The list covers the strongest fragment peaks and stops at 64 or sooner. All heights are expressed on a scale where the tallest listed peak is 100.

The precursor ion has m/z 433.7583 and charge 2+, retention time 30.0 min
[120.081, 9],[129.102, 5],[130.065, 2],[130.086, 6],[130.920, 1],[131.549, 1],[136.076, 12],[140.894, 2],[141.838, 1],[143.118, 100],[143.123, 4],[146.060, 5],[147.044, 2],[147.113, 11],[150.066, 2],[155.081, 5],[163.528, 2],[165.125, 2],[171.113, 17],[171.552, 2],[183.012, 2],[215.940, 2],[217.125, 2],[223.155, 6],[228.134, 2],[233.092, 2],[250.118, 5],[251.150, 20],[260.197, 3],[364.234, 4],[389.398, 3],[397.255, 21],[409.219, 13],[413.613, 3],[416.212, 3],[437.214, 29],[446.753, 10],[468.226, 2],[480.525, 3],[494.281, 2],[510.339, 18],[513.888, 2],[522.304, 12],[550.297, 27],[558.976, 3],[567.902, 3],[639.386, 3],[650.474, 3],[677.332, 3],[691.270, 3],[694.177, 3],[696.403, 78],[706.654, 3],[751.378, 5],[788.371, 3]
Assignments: 129.102 = y1-H2O; 130.086 = y1-NH3; 143.118 = a2; 147.113 = y1; 171.113 = b2; 223.155 = int LH-CO; 228.134 = b3; 251.150 = int LH; 260.197 = y2; 364.234 = int LHL; 397.255 = y3; 437.214 = int GELH; 510.339 = y4; 639.386 = y5; 696.403 = y6
Best match: GLGELHLK (99%)
Monoisotopic mass: 865.5022 Da; Mass error: -0.1 ppm; Share of listed intensity explained: 65%; Species: Candidatus Thiodictyon; Stretches of unproven order: G1-L2

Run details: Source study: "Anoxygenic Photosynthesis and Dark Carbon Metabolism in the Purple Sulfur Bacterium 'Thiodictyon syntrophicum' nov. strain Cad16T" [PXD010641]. Sample organism: Candidatus Thiodictyon syntrophicum str. Cad16. Digested with trypsin. These are HCD spectra acquired on Q Exactive.